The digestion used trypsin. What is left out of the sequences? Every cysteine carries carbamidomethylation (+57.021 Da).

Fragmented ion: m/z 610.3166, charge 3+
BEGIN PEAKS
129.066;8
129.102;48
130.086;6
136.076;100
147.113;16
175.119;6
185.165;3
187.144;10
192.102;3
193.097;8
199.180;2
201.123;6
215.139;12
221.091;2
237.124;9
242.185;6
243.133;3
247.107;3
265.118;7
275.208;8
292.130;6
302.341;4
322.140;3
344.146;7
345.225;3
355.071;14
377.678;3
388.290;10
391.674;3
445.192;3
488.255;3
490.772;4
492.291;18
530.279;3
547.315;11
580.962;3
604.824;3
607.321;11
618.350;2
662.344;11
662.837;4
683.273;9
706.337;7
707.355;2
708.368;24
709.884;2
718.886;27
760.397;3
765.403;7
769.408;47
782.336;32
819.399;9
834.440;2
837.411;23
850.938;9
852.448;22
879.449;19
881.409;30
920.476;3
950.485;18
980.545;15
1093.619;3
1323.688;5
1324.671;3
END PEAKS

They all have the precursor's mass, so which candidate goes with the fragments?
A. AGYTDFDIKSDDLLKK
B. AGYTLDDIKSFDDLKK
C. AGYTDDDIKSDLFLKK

The answer is B. Number of matched b and y ions: 9 for A, 19 for B and 9 for C.

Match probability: 0.99
Marked peaks: 129.066 -> b(2); 129.102 -> y(1)-18; 130.086 -> y(1)-17; 136.076 -> imm Y; 147.113 -> y(1); 187.144 -> internal-TL-28; 193.097 -> internal-GY-28; 215.139 -> internal-TL; 221.091 -> internal-GY; 237.124 -> internal-YT-28; 242.185 -> internal-IK; 247.107 -> internal-YT-18; 265.118 -> internal-YT; 275.208 -> y(2); 292.130 -> b(3); 322.140 -> internal-GYT; 344.146 -> internal-LDD; 388.290 -> y(3); 445.192 -> internal-TLDD; 488.255 -> b(5)-18; 490.772 -> y(8)^2; 547.315 -> y(9)^2; 604.824 -> y(10)^2; 618.350 -> y(5); 662.344 -> y(11)^2; 709.884 -> y(12)-18^2; 718.886 -> y(12)^2; 760.397 -> y(13)-18^2; 765.403 -> y(6); 769.408 -> y(13)^2; 834.440 -> y(7)-18; 850.938 -> y(14)^2; 852.448 -> y(7); 879.449 -> y(15)^2; 980.545 -> y(8); 1093.619 -> y(9); 1323.688 -> y(11)
Apparently also in the isolation window: ASQHGSDVVIETDFGLR [z=3] - 175.119 -> y(1); 345.225 -> y(3); 492.291 -> y(4); 607.321 -> y(5); 683.273 -> b(7); 708.368 -> y(6); 782.336 -> b(8); 837.411 -> y(7); 881.409 -> b(9)